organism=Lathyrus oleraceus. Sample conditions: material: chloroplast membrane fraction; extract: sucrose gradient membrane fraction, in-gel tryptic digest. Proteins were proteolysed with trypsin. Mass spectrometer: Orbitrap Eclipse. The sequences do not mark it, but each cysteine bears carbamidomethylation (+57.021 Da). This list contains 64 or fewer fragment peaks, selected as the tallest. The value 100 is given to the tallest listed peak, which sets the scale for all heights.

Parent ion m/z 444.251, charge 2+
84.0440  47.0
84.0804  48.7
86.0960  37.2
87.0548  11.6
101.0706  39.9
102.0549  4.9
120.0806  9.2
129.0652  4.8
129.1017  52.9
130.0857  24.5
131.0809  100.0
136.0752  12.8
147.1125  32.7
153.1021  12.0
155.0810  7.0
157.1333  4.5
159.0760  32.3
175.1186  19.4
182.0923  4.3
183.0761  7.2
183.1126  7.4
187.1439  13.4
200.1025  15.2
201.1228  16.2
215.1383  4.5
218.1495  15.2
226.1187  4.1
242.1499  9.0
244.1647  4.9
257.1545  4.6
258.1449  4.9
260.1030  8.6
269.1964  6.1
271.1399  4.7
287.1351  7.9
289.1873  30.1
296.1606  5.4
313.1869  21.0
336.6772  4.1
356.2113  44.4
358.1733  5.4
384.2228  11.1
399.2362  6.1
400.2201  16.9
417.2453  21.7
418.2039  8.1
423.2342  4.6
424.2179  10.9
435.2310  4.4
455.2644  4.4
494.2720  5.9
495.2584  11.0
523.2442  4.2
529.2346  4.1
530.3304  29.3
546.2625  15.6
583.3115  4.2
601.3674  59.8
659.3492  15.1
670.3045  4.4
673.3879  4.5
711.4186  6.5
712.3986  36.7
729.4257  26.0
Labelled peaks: 147.1125 y1+ +K, 218.1495 y2+ +A, 289.1873 y3+ +A, 417.2453 y4+ +Q, 530.3304 y5+ +L, 601.3674 y6+ +A, 729.4257 y7+ +Q, 159.0760 b2+ +SA, 287.1351 b3+ +Q, 358.1733 b4+ +A, 129.1017 y1-H2O+, 130.0857 y1-NH3+, 201.1228 y2-NH3+, 399.2362 y4-H2O+, 400.2201 y4-NH3+, 257.1545 y5-NH3++, 712.3986 y7-NH3+, 131.0809 a2+, 200.1025 int(AQ), 242.1499 int(LQ), 271.1399 int(AQA), 313.1869 int(QAL), 384.2228 int(AQAL), 84.0440 imm(Q-NH3), 84.0804 imm(K-NH3), 86.0960 imm(L/I), 101.0706 imm(Q)
Best match: SAQALQAAK, almost certain, 99%
Elemental formula: C37H66N12O13
Theoretical neutral mass: 886.4872 Da
Share of listed intensity explained: 71%
From protein: Uncharacterized protein (KIW84_073813, A0A9D4ZW25)
Neutral mass: 886.487 Da